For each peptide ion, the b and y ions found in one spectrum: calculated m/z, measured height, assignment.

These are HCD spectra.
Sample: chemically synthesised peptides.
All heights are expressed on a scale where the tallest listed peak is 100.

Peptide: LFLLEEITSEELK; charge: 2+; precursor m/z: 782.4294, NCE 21
147.1128 15 y1
260.1969 12 y2
261.1598 96 b2
374.2438 88 b3
389.2395 9 y3
487.3279 28 b4
518.2820 11 y4
595.8112 4 y10 2+
605.3141 36 y5
616.3705 20 b5
652.3532 39 y11 2+
706.3618 58 y6
725.8874 8 y12 2+
745.4131 25 b6
819.4458 33 y7
858.4971 15 b7
948.4884 59 y8
959.5448 10 b8
1077.5310 100 y9
1190.6151 68 y10
1303.6991 55 y11
1417.7461 6 b12
1450.7676 2 y12

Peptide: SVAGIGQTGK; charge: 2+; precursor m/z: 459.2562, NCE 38
147.1128 14 y1
187.1077 100 b2
204.1343 28 y2
258.1448 10 b3
302.1767 3 y6 2+
305.1819 78 y3
315.1663 8 b4
433.2405 9 y4
490.2620 91 y5
603.3461 19 y6
660.3675 45 y7
714.3781 8 b8
731.4046 77 y8

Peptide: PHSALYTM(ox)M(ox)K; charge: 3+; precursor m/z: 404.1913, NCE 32
147.1128 19 y1
235.1190 100 b2
271.6193 5 y4 2+
294.1482 40 y2
322.1510 21 b3
353.1509 12 y5 2+
393.1881 97 b4
441.1836 33 y3
506.2722 86 b5
542.2313 84 y4
669.3355 6 b6
705.2946 20 y5